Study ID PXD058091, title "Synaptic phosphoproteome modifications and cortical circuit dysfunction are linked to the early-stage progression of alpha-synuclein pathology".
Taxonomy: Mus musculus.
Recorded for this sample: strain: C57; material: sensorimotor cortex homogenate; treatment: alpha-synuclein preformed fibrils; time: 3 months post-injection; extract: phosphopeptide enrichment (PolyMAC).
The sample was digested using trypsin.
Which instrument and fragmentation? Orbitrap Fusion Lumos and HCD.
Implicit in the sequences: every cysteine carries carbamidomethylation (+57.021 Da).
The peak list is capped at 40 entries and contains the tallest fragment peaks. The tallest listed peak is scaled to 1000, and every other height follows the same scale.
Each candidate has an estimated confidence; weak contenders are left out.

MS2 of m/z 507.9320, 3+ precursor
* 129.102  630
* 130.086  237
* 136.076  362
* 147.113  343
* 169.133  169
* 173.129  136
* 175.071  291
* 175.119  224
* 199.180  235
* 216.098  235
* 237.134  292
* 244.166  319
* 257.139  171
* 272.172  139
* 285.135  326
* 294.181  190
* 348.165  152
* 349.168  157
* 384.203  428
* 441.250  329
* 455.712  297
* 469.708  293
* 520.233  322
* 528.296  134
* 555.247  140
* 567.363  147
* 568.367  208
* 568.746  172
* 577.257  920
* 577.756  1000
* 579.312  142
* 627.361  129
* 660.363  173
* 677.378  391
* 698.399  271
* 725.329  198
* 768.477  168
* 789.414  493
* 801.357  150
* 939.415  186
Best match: DSGGSHALVAVFHPK, 0.99
Chemical formula: C68H104N20O20
Precursor error: +0.4 ppm
Intensity explained: 24%
Source protein: Cd155 (Pvr, Q91WP1)
Residues: 69-83
Species: Mus musculus
Precursor neutral mass: 1520.774 Da
Stretches of unproven order: D1-S2, G3-L8, F12-H13
Fragment annotation: 129.102: y1-H2O | 130.086: y1-NH3 | 147.113: y1 | 175.071: a2 | 244.166: y2 | 528.296: y4 | 627.361: y5 | 660.363: y13++ | 698.399: y6 | 725.329: b8